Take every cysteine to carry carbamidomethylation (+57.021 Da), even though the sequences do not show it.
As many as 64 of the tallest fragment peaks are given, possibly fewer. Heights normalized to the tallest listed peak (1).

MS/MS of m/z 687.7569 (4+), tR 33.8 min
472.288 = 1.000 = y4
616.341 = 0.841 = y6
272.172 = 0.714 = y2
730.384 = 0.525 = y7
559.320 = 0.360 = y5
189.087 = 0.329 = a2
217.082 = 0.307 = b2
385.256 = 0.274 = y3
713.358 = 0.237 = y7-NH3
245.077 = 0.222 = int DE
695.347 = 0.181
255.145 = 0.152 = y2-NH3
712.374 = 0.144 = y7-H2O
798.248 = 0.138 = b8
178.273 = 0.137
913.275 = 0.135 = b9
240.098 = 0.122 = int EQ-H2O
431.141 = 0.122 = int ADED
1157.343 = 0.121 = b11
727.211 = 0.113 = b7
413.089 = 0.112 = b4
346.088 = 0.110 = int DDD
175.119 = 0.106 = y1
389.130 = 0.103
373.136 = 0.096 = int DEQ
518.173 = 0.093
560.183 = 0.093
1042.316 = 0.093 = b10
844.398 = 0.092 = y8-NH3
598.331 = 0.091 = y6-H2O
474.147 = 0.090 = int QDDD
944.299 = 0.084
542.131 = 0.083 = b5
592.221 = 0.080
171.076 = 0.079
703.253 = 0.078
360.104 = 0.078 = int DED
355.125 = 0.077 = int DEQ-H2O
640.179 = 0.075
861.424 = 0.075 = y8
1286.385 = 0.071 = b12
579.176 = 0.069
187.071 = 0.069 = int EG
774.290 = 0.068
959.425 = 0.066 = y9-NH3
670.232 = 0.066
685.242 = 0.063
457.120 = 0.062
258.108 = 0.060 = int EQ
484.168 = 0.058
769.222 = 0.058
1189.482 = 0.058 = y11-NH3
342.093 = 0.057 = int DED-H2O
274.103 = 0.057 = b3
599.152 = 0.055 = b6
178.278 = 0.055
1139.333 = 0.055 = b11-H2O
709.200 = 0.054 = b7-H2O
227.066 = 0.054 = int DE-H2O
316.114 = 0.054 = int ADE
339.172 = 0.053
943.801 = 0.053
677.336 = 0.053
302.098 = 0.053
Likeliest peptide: SEGDEGQADEDEQQDDDMNGSSLPR plus an aluminium ion in place of three protons (+23.958 Da), site not determined (very likely)

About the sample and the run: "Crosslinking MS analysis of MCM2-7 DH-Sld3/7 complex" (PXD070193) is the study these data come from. This one is from Saccharomyces cerevisiae. Crosslinking mass spectrometry was used to check the 3D organisation of the phosphorylated MCM2-7 double hexamer bound to Sld3-Sld7, especially the flexible Sld3/7 regions, in support of cryo-EM models. A single BS3-crosslinked preparation was digested and fractionated by size exclusion chromatography, and each fraction was analysed by LC-MS/MS, with some fractions injected twice. Sample conditions: run type: fraction series; material: purified MCM2-7 double hexamer-Sld3/Sld7 protein complex; treatment: BS3 crosslinking; dose: 5 mM BS3; extract: tryptic peptides, size exclusion enriched crosslinked peptides; fraction: SEC fraction 9. The sample was digested using trypsin. Analysis was carried out on Orbitrap Fusion Lumos.